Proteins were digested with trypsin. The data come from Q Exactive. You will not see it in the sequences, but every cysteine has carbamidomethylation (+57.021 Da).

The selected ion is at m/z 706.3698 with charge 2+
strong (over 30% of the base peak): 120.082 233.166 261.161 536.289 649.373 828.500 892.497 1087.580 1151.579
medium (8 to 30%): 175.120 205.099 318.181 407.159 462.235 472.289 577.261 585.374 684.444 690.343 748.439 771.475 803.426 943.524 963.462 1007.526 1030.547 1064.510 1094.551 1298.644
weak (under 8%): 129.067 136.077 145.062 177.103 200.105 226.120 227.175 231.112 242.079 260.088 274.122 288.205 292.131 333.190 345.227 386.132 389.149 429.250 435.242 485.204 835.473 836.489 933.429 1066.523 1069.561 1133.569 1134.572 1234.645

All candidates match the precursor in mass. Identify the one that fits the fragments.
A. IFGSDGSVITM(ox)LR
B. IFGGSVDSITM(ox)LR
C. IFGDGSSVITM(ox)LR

A

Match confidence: 0.99
Ions assigned: 120.082 F immonium | 145.062 internal GS | 175.120 y1 | 177.103 internal FG-CO | 205.099 internal FG | 233.166 a2 | 242.079 internal GSD-H2O | 260.088 internal GSD | 261.161 b2 | 274.122 internal FGS-H2O | 288.205 y2 | 292.131 internal FGS | 318.181 b3 | 407.159 internal FGSD | 435.242 y3 | 472.289 y4-CH4SO | 536.289 y4 | 577.261 b6 | 585.374 y5-CH4SO | 649.373 y5 | 684.444 y6-CH4SO | 748.439 y6 | 771.475 y7-CH4SO | 828.500 y8-CH4SO | 835.473 y7 | 892.497 y8 | 943.524 y9-CH4SO | 1007.526 y9 | 1087.580 y11-CH4SO | 1094.551 y10 | 1133.569 y11-H2O | 1134.572 y11-H2O 13C | 1151.579 y11 | 1234.645 y12-CH4SO | 1298.644 y12